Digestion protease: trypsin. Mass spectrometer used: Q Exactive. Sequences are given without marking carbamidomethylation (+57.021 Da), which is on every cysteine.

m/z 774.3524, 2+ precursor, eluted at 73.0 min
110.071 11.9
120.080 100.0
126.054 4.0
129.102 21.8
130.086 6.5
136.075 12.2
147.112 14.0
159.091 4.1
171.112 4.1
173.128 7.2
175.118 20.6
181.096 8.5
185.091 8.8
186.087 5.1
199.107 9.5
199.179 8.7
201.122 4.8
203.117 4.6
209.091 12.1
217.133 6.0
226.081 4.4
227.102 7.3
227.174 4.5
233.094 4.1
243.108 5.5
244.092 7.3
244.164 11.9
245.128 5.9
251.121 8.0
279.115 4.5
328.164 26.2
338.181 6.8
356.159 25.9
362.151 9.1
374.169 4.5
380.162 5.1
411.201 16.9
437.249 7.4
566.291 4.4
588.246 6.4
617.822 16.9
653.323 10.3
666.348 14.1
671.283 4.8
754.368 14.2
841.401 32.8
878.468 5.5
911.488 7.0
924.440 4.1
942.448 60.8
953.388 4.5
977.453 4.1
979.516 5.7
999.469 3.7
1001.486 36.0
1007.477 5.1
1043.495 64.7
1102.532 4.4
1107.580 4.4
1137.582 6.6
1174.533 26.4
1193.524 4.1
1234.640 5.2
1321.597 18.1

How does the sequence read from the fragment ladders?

In neutral form, the 2+ precursor at m/z 774.3524 has a mass of 1546.690 Da.

y ions, from the C-terminus, starting at water plus a proton (19.018):
y1 175.118: +156.100 = R
y2 338.181: +163.063 = Y
y3 437.249: +99.068 = V
y4 566.291: +129.042 = E
y5 653.323: +87.032 = S
y6 754.368: +101.045 = T
y7 841.401: +87.033 = S
y8 942.448: +101.047 = T
y9 1043.495: +101.047 = T
y10 1174.533: +131.038 = M
y11 1321.597: +147.064 = F
MH+ - last y ion: 226.10 = a gap that fits E + P (order open)

Beginning at a proton (1.007), read the b ions from the N-terminus:
b2 227.102: +226.095 = a gap that fits E + P (order open)
b3 374.169: +147.067 = F

These steps get as far as <226.095>FMTTSTSEVYR, leaving the gaps open.

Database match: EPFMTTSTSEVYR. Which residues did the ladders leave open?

Gap 226.095 -> EP (226.095)
The whole peptide comes to 1546.697 Da, against 1546.690 measured.

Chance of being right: 99%
Annotation:
175.118  y1
338.181  y2
437.249  y3
566.291  y4
653.323  y5
754.368  y6
841.401  y7
942.448  y8
1043.495  y9
1174.533  y10
1321.597  y11
227.102  b2
374.169  b3
924.440  y8-18
209.091  b2-18
356.159  b3-18
588.246  b5-18
199.107  a2
217.133  int PF-28
233.094  int MT
245.128  int PF
251.121  int FM-28
279.115  int FM
362.151  int FMT-18
380.162  int FMT
120.080  imm F
136.075  imm Y